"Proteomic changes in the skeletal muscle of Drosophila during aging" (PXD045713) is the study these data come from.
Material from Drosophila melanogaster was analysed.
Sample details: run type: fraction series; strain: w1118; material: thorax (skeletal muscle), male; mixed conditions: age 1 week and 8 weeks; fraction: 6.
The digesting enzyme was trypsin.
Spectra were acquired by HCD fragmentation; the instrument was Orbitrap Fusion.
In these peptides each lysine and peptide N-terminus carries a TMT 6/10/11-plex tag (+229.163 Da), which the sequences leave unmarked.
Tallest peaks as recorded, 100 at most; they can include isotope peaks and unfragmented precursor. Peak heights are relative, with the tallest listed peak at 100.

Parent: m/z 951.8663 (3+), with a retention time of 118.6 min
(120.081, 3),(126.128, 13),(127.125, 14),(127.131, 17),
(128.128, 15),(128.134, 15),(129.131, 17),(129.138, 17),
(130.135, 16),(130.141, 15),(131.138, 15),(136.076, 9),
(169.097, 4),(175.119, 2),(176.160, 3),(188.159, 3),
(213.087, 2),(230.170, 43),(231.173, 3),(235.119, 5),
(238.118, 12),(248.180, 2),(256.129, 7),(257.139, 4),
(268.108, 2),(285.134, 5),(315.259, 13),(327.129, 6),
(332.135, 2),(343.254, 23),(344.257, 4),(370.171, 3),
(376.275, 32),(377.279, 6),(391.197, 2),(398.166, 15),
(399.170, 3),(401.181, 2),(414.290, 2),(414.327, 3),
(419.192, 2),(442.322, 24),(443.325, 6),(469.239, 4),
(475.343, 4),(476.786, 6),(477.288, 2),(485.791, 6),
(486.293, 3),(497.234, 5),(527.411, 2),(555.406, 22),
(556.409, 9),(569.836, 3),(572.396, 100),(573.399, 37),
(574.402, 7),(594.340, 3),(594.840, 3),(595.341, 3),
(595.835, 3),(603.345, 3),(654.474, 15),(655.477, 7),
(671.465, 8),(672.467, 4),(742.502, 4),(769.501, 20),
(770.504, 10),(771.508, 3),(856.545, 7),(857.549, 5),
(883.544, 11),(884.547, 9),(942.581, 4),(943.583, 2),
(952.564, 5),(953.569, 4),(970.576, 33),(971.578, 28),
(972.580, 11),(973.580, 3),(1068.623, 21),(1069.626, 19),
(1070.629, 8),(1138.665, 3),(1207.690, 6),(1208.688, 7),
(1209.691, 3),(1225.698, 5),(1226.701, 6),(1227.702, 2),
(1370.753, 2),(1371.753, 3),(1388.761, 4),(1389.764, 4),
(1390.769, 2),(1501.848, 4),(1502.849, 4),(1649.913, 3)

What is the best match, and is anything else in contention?
IVIVDNSPASYIFHPDNAVPVK
Estimated confidence: very high, 99%

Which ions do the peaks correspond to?
- y1, 376.275
- y2, 475.343
- y3, 572.396
- y4, 671.465
- y5, 742.502
- y6, 856.545
- y8, 1068.623
- y9++, 603.345
- b1, 343.254
- b2, 442.322
- b3, 555.406
- b4, 654.474
- b5, 769.501
- b6, 883.544
- b7, 970.576
- b9, 1138.665
- b10, 1225.698
- b11, 1388.761
- b12, 1501.848
- y9-H2O++, 594.340
- b10-H2O, 1207.690
- b11-H2O, 1370.753
- a1, 315.259
- a2, 414.327
- a3, 527.411
- a7, 942.581
- internal PA, 169.097
- internal PD, 213.087
- internal HP, 235.119
- internal SPA-H2O, 238.118
- internal SPA, 256.129
- internal FH-CO, 257.139
- internal FH, 285.134
- internal PDN, 327.129
- internal NSPA, 370.171
- internal PDNA, 398.166
- internal PASY, 419.192
- internal PDNAV, 497.234
- imm F, 120.081
- imm Y, 136.076
- whole tag, 230.170
- reporter ion, 126.128
- reporter ion, 127.125
- reporter ion, 127.131
- reporter ion, 128.128
- reporter ion, 128.134
- reporter ion, 129.131
- reporter ion, 129.138
- reporter ion, 130.135
- reporter ion, 130.141
- reporter ion, 131.138
- whole tag iso1, 231.173
- b1 iso1, 344.257
- y1 iso1, 377.279
- internal PDNA iso1, 399.170
- b2 iso1, 443.325
- b3 iso1, 556.409
- y3 iso1, 573.399
- y3 iso2, 574.402
- y9-H2O++ iso1, 594.840
- y9-H2O++ iso2, 595.341
- b4 iso1, 655.477
- y4 iso1, 672.467
- b5 iso1, 770.504
- b5 iso2, 771.508
- y6 iso1, 857.549
- b6 iso1, 884.547
- a7 iso1, 943.583
- b7 iso1, 971.578
- b7 iso2, 972.580
- b7 iso3, 973.580
- y8 iso1, 1069.626
- y8 iso2, 1070.629
- b10-H2O iso1, 1208.688
- b10-H2O iso2, 1209.691
- b10 iso1, 1226.701
- b10 iso2, 1227.702
- b11-H2O iso1, 1371.753
- b11 iso1, 1389.764
- b11 iso2, 1390.769
- b12 iso1, 1502.849

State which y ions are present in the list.
y1, y2, y3, y4, y5, y6, y8 and y9.

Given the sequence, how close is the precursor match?
With a calculated m/z of 951.8687, the error comes to -2.5 ppm.

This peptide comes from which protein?
Phosphatase Herzog (hzg, M9PFN0), residues 224 to 245.

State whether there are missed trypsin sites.
None.